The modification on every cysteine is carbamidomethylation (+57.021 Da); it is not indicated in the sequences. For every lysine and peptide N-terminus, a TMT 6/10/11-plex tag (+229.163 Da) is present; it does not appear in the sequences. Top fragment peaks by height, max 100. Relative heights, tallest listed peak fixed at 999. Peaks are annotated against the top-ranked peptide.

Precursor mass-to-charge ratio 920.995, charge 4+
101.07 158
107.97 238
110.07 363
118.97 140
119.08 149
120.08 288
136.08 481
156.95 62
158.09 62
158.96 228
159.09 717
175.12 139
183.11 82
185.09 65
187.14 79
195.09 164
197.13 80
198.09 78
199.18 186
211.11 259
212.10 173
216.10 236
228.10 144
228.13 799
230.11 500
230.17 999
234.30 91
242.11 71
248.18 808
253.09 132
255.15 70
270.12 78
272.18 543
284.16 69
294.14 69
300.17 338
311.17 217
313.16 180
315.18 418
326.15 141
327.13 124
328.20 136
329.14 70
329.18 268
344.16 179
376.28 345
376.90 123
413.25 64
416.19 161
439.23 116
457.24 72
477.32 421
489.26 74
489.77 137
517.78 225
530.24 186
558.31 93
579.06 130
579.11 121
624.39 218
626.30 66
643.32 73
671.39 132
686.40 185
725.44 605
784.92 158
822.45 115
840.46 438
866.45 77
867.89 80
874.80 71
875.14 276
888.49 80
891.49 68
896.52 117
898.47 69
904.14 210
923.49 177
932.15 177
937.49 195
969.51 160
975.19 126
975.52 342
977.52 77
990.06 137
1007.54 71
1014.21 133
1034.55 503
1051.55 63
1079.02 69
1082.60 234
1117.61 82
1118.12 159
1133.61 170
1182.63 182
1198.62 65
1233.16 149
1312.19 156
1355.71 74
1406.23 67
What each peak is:
* 376.28 = y1 +K
* 477.32 = y2 +T
* 624.39 = y3 +F
* 725.44 = y4 +T
* 840.46 = y5 +D
* 977.52 = y6 +H
* 489.26 = y6^2
* 1034.55 = y7 +G
* 517.78 = y7^2
* 1133.61 = y8 +V
* 896.52 = y12^2
* 1117.61 = y16^2
* 874.80 = y20^3
* 937.49 = y22^3 +TS
* 975.19 = y23^3 +L
* 822.45 = y5-H2O
* 558.31 = y8-H2O^2
* 413.25 = internal WLL
* 101.07 = Imm-Q
* 110.07 = Imm-H
* 120.08 = Imm-F
* 159.09 = Imm-W
* 230.17 = tag ion
* 975.52 = y23^3 13C
* 1118.12 = y16^2 13C
Likeliest peptide: TQWLLTSGTTEANAWKSTLVGHDTFTK
Chance of being right: 0.99
Calculated monoisotopic mass: 3679.9818 Da; Backbone bonds with an ion: 13 of 26; Protein match: Streptavidin (P22629); Protein positions: 130-156; Protein's organism: Streptomyces avidinii; Measured neutral mass: 3679.951 Da; Cleavage: one end was not made by the enzyme

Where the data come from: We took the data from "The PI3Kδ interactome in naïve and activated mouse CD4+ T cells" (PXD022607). Sample source (organism): Mus musculus. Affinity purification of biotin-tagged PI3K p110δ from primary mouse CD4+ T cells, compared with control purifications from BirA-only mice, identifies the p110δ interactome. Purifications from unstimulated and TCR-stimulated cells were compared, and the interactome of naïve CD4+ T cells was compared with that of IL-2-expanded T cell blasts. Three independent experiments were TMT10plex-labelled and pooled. Experimental condition: material: CD4+ T cell blasts; extract: streptavidin affinity purification; mixed: p110δ-AviTag vs control pull-down, unstimulated vs TCR-stimulated. The proteins were cleaved with trypsin. How were the spectra acquired? On Q Exactive Plus, using HCD.